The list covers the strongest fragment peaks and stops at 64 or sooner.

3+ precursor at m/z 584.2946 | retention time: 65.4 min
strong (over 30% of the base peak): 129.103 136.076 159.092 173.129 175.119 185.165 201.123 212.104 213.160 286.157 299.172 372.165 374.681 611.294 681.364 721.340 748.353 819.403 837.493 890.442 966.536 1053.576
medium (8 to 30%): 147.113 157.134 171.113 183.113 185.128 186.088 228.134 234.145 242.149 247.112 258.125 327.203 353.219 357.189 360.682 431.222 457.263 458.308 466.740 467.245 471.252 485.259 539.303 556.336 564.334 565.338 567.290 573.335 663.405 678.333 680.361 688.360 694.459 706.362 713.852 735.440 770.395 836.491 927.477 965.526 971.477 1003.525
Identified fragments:
611.294  b5
374.681  b6++
890.442  y8
372.165  internal-SFH
175.119  y1
819.403  y7
136.076  imm(Y)
748.353  b6
458.308  y4
431.222  b7++
688.360  y6
1003.525  y9
573.335  y5
466.740  b8++
Putative IDs: {"RYGSFHLAMDDALVR": 0.99}
Modifications: none | Molecular formula: C77H119N23O22S | Explained intensity: 35% | Bonds covered: 8 of 14 | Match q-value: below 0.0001 | Protein: Imidazoleglycerol-phosphate dehydratase (hisB, A1B384) | Position in protein: 90-104 | Observed mass: 1749.862 Da

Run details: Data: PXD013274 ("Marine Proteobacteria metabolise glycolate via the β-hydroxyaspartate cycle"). Sample: Paracoccus denitrificans PD1222. The sample: strain: PD1222; material: cells; time: mid-exponential phase; extract: SDS lysate, tryptic peptides (SP3). Proteolysis was carried out with trypsin. For these measurements the instrument was Q Exactive.